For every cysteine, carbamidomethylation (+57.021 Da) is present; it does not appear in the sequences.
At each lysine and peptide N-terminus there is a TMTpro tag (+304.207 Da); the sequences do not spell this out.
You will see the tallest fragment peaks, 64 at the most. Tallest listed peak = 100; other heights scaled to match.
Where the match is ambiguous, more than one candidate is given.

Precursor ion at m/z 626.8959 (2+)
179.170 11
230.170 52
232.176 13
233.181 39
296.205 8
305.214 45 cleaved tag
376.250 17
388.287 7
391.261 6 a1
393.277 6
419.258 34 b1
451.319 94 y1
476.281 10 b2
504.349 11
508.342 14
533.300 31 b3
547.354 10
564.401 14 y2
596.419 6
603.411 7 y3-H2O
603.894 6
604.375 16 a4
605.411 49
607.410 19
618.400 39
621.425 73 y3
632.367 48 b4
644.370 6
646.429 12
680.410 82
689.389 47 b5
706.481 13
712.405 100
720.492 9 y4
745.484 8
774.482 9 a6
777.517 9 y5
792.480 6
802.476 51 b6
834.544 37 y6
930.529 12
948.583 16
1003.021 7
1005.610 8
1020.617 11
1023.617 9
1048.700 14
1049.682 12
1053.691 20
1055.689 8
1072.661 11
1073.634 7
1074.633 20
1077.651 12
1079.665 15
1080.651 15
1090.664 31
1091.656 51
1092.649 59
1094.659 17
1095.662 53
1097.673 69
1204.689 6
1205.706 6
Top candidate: NGGVGIK, 99%
Mods: only the fixed ones
Calculated monoisotopic mass: 1251.7796 Da
Precursor error: -1.9 ppm
Matched intensity: 35%
Residues whose order the peaks leave open: none

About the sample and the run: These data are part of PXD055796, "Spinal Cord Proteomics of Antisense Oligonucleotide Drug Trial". The sample originates from Homo sapiens. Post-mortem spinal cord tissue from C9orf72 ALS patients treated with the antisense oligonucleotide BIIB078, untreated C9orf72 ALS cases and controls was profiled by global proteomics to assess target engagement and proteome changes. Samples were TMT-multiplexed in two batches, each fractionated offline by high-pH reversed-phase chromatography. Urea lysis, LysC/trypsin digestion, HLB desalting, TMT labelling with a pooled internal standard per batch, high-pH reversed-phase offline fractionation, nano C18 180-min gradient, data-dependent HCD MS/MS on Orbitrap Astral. Sample conditions: run type: fraction series; material: spinal cord tissue; extract: high-pH reversed-phase peptide fraction; fraction: 06. Digestion enzyme: trypsin. Acquired on Orbitrap Astral with HCD.